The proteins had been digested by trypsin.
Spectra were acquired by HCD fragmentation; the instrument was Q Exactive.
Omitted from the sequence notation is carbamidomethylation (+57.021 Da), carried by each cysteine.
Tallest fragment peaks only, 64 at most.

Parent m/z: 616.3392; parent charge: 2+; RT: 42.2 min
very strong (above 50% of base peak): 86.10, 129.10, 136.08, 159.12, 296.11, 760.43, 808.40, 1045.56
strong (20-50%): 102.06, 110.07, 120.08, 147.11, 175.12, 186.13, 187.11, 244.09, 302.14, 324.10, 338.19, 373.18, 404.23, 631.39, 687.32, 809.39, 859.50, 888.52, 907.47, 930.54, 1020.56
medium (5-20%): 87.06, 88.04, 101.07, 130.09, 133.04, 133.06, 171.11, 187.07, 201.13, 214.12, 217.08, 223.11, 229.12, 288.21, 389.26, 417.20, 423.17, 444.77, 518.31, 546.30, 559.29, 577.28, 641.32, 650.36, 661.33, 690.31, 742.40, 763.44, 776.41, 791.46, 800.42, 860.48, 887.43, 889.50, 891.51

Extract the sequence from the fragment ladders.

The precursor at m/z 616.3392 with charge 2+ has a neutral mass of 1230.664 Da.

y-ion ladder, read starting at the C-terminus, from H2O plus a proton (19.018):
y1 175.12: +156.10 = R
y2 288.21: +113.09 = L/I
y3 389.26: +101.05 = T
y5 631.39: +242.13 = a gap that fits E + L/I, or K + N (order open)
y6 760.43: +129.04 = E
y7 859.50: +99.07 = V
y8 930.54: +71.04 = A
y9 1045.56: +115.02 = D
Last y ion to whole peptide (MH+): 186.11 = a gap that fits S + V (order open)

Here is the b series, read from the N-terminus and starting from a proton (1.007):
b2 187.11: +186.10 = a gap that fits S + V (order open)
b3 302.14: +115.03 = D
b4 373.18: +71.04 = A

That gives [186.10 Da]DAVE[242.13 Da]TLR; these steps do not settle the rest. I and L are not distinguished.

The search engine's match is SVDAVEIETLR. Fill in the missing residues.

SV accounts for the 186.10 gap (calc. 186.100).
IE accounts for the 242.13 gap (calc. 242.127).
Whole peptide: calculated 1230.646 Da, measured 1230.664.

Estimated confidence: 99%
Fragment ions:
ion	m/z
a2	159.12
Imm-L/I	86.10
y9	1045.56
y6	760.43
y1	175.12
b3	302.14
b2	187.11
y7	859.50
y5	631.39
b4	373.18
y8	930.54
Imm-E	102.06
Imm-D	88.04
y3	389.26
y2	288.21